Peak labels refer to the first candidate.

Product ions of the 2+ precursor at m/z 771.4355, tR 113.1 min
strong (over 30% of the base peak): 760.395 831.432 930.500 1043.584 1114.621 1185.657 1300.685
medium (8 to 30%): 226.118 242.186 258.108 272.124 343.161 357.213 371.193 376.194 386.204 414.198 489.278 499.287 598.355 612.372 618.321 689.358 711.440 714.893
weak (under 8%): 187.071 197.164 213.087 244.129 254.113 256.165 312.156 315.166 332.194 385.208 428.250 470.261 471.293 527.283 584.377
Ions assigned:
376.194 y3
489.278 y4
618.321 y5
689.358 y6
760.395 y7
831.432 y8
930.500 y9
1043.584 y10
1114.621 y11
1185.657 y12
1300.685 y13
714.893 y14++
242.186 b2
357.213 b3
428.250 b4
499.287 b5
612.372 b6
711.440 b7
471.293 a5
584.377 a6
187.071 int(DA)
244.129 int(KD)
254.113 int(AAE-H2O)
256.165 int(AAL)
258.108 int(DAA)
272.124 int(AAE)
315.166 int(KDA)
343.161 int(AAAE)
371.193 int(DAAL)
385.208 int(AAEL)
386.204 int(KDAA)
Putative IDs:
1) IKDAALVAAAELSNR, probability 0.99
Modifications: none; Molecular formula: C66H116N20O22; Theoretical neutral mass: 1540.8573 Da; Explained intensity: 93%; From protein: Probable chaperone protein ClpB 2 (clpB2, Q8KA87); Position in protein: 368-382; Taxon: Chlorobaculum tepidum; Stretches of unproven order: S13-R15

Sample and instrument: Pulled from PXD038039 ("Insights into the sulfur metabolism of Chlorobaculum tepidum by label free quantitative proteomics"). Species: Chlorobaculum tepidum TLS. Label-free proteomics of the green sulfur bacterium Chlorobaculum tepidum at different metabolic states: sulfur production (10 h), start (20 h) and end (40 h) of sulfur consumption after incubation. Whole cell lysates and purified extracellular sulfur globules were analysed. Sample conditions: material: whole cell lysate; time: 40 hours post incubation. Proteolytic enzyme: trypsin. Which fragmentation method? HCD.